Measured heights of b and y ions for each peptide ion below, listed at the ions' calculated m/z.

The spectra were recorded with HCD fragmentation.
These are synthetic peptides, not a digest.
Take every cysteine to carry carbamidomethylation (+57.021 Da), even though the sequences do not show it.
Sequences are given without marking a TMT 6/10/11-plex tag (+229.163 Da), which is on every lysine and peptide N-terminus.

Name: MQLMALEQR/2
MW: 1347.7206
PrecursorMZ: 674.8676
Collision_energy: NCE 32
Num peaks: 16
175.119 420 y1
303.178 999 y2
361.211 350 b1
432.220 40 y3
489.269 330 b2
545.304 60 y4
602.353 360 b3
616.341 120 y5
733.394 400 b4
747.382 200 y6
804.431 729 b5
860.466 230 y7
917.515 470 b6
988.524 400 y8
1046.558 729 b7
1174.616 150 b8

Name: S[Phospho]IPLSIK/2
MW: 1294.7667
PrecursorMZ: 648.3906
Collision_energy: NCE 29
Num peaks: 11
376.276 360 y1
393.768 50 y5 2+
397.169 519 b1
489.360 110 y2
510.253 150 b2
576.392 170 y3
689.476 40 y4
720.389 50 b4
786.529 999 y5
899.613 180 y6
920.506 20 b6

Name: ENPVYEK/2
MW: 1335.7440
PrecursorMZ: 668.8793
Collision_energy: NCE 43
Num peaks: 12
359.213 999 b1
376.276 609 y1
473.256 899 b2
505.318 380 y2
570.308 400 b3
668.382 639 y3
669.377 739 b4
767.450 110 y4
832.440 130 b5
864.503 390 y5
961.483 90 b6
978.546 90 y6

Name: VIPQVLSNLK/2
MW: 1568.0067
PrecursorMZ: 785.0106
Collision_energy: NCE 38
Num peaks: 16
329.239 999 b1
376.276 180 y1
442.323 569 b2
489.360 60 y2
564.353 20 y8 2+
603.403 50 y3
667.434 40 b4
690.435 90 y4
766.502 30 b5
803.519 70 y5
879.586 20 b6
902.587 40 y6
1030.646 10 y7
1080.661 10 b8
1127.699 210 y8
1240.783 30 y9

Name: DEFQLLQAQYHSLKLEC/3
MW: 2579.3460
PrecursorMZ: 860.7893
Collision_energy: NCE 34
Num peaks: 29
179.048 60 y1
345.197 180 b1
474.240 290 b2
558.308 240 y7 2+
621.308 320 b3
639.839 70 y8 2+
739.387 60 y10 2+
749.367 999 b4
778.433 280 y4
801.909 60 b11 2+
803.416 10 y11 2+
845.425 130 b12 2+
859.958 20 y12 2+
862.451 989 b5
891.517 240 y5
901.967 20 b13 2+
916.501 10 y13 2+
975.535 470 b6
978.549 539 y6
980.530 30 y14 2+
1103.593 210 b7
1115.608 250 y7
1174.631 120 b8
1278.671 130 y8
1302.689 120 b9
1406.730 30 y9
1465.752 50 b10
1477.767 50 y10
1605.826 20 y11

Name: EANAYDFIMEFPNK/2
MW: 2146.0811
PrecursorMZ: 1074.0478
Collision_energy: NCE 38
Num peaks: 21
359.213 380 b1
376.276 330 y1
430.250 250 b2
490.319 60 y2
544.293 380 b3
587.371 999 y3
615.330 310 b4
734.440 340 y4
778.393 140 b5
863.482 100 y5
893.420 689 b6
994.523 150 y6
1040.489 350 b7
1107.607 50 y7
1153.573 190 b8
1254.675 40 y8
1284.613 70 b9
1369.702 20 y9
1413.656 90 b10
1532.766 30 y10
1560.724 30 b11

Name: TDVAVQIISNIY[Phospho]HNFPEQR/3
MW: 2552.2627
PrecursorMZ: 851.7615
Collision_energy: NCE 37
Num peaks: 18
175.119 220 y1
303.178 290 y2
446.245 250 b2
464.225 90 y7 2+
529.273 400 y4
545.313 270 b3
585.740 100 y8 2+
616.350 999 b4
676.341 200 y5
715.419 559 b5
790.384 260 y6
843.477 959 b6
927.443 250 y7
956.561 390 b7
1069.646 60 b8
1170.473 170 y8
1270.720 60 b10
1484.632 170 y11

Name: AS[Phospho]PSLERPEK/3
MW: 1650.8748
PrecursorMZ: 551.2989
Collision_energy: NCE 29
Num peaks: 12
301.207 20 b1
301.689 40 y3 2+
376.276 30 y1
379.740 90 y4 2+
444.261 40 y5 2+
468.206 140 b2
500.803 40 y6 2+
525.763 80 b7 2+
592.845 999 y8 2+
602.371 130 y3
638.810 10 b9 2+
894.417 10 b6

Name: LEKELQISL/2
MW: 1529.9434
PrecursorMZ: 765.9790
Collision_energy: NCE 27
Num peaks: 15
219.134 40 y2
332.218 10 y3
343.254 60 b1
460.277 20 y4
472.297 50 b2
479.802 100 b4 2+
536.344 100 b5 2+
600.374 769 b6 2+
656.916 999 b7 2+
700.432 480 b8 2+
958.597 10 b4
1059.661 20 y7
1071.681 20 b5
1188.704 20 y8
1199.740 20 b6